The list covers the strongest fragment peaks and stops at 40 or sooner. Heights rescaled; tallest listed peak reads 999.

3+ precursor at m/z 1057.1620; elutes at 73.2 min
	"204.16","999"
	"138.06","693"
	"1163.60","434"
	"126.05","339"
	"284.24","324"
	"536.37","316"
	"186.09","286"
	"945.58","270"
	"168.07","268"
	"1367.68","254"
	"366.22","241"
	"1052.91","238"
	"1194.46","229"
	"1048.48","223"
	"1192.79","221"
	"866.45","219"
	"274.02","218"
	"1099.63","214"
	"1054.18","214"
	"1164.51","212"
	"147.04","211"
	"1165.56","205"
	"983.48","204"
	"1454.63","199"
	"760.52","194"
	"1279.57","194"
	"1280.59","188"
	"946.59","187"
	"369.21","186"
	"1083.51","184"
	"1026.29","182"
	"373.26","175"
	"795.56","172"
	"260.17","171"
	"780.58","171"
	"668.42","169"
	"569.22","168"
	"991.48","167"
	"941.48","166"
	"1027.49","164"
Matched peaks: 284.24 = b3-NH3 | 536.37 = y4 | 1367.68 = y11 | 1099.63 = b10 | 147.04 = y1 | 983.48 = b9-NH3 | 1454.63 = y12 | 373.26 = y3 | 260.17 = y2 | 941.48 = y7-H2O
Putative peptide: NSVDELNNNVEAVSQTSSSSFQ(deam)YMYLLK picked at isotope +1 (prob. 0.80) / NSVDELNNNVEAVSQ(deam)TSSSSFQYMYLLK picked at isotope +1 (prob. 0.10)
Species: Homo sapiens
Measured neutral mass: 3168.464 Da (M+1 peak)

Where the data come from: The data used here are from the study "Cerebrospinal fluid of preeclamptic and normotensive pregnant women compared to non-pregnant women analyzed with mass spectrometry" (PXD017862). This sample is of Homo sapiens origin. The sample: material: cerebrospinal fluid; clinical group: non-pregnant. Digestion protease: trypsin. Instrument: Orbitrap Fusion Lumos (fragmentation by HCD). The fragment scans are low resolution (about ±0.5 m/z).